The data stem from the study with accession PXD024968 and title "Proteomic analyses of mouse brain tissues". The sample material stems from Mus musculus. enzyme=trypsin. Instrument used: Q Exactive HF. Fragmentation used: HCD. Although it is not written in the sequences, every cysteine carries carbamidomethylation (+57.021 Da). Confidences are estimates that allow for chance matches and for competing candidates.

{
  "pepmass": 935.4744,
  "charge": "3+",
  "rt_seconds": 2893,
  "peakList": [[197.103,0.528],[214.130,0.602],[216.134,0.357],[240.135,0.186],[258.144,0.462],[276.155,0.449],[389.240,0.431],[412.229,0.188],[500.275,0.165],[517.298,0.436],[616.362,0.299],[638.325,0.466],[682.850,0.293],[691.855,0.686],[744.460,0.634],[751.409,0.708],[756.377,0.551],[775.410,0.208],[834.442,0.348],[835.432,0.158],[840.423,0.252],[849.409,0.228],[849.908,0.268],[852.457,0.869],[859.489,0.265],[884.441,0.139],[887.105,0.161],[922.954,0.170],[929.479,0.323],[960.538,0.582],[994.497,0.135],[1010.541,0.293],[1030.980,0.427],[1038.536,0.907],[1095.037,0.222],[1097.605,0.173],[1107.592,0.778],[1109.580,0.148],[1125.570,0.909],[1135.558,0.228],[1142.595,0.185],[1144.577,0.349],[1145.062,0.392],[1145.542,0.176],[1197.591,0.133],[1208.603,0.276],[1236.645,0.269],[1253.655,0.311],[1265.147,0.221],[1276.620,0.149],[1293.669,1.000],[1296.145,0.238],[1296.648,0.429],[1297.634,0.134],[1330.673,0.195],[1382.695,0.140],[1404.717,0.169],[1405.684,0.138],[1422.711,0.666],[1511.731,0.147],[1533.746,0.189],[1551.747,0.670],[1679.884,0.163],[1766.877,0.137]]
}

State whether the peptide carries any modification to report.
Nope.

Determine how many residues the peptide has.
It has 24 residues.

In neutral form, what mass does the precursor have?
In daltons, 2803.401, from (m/z − 1.00728) × 3.

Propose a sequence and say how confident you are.
GRPTPEITWSKEEGEFTDKVQIEK, almost certain

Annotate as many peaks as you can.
[(197.103, "b2-17"), (214.130, "b2"), (216.134, "int(SK)"), (258.144, "y2-18"), (276.155, "y2"), (389.240, "y3"), (412.229, "b4"), (500.275, "y4-17"), (517.298, "y4"), (616.362, "y5"), (638.325, "b6"), (682.850, "b12-18(2+)"), (691.855, "b12(2+)"), (744.460, "y6"), (751.409, "b7"), (756.377, "b13(2+)"), (834.442, "b8-18"), (835.432, "b8-17"), (840.423, "y14(2+)"), (849.409, "b15(2+)"), (849.908, "b15(2+) iso1"), (852.457, "b8"), (859.489, "y7"), (929.479, "precursor-18(3+)"), (960.538, "y8"), (1010.541, "a9"), (1030.980, "b18(2+)"), (1038.536, "b9"), (1095.037, "b19(2+)"), (1107.592, "y9"), (1125.570, "b10"), (1135.558, "b20-18(2+)"), (1208.603, "b21(2+)"), (1236.645, "y10"), (1253.655, "b11"), (1293.669, "y11"), (1296.145, "y22(2+)"), (1296.648, "y22(2+) iso1"), (1382.695, "b12"), (1405.684, "y12-17"), (1422.711, "y12"), (1511.731, "b13"), (1533.746, "y13-18"), (1551.747, "y13"), (1766.877, "y15")]